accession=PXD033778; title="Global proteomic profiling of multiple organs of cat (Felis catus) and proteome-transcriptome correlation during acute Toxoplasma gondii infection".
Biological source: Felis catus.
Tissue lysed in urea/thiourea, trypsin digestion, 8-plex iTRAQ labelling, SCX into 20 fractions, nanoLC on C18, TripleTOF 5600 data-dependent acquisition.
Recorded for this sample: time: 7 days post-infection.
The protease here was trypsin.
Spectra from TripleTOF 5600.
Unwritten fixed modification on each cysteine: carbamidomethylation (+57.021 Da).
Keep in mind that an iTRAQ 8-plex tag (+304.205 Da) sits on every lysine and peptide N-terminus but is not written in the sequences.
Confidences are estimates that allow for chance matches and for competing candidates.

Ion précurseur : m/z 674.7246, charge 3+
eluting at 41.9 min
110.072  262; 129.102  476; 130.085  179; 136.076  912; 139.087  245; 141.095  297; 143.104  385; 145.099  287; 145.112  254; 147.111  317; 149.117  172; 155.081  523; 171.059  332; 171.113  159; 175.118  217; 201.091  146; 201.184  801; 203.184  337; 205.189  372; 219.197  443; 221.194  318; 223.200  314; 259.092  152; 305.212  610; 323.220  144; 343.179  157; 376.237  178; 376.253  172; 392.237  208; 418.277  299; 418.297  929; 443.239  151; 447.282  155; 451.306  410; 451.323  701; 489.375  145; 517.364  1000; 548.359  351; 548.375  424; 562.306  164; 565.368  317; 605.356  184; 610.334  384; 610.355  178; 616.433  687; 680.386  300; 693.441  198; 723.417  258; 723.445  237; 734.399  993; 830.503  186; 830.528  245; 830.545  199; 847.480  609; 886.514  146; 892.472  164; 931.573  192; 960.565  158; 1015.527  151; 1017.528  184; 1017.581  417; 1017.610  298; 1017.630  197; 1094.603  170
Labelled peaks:
ion	m/z
tag ion	305.212
b_1	392.237
y_1	451.323
y_2	548.375
b_3	605.356
b_4	734.399
b_5	847.480
b_6	960.565
b_7	1017.581
Candidates, best first:
  SVNEILGLAEGSPK | near certain, 99%
Modified residues: only the fixed ones
Elemental formula: C75[13C]14H152N22[15N]2O28
Theoretical neutral mass: 2021.1618 Da
Precursor mass error: -4.9 ppm
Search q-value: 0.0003
Source protein: Caspase activity and apoptosis inhibitor 1 (CAAP1, A0ABI7YU33)
Species: Felis catus
Residues the ladder does not order: V2-N3, L8-S12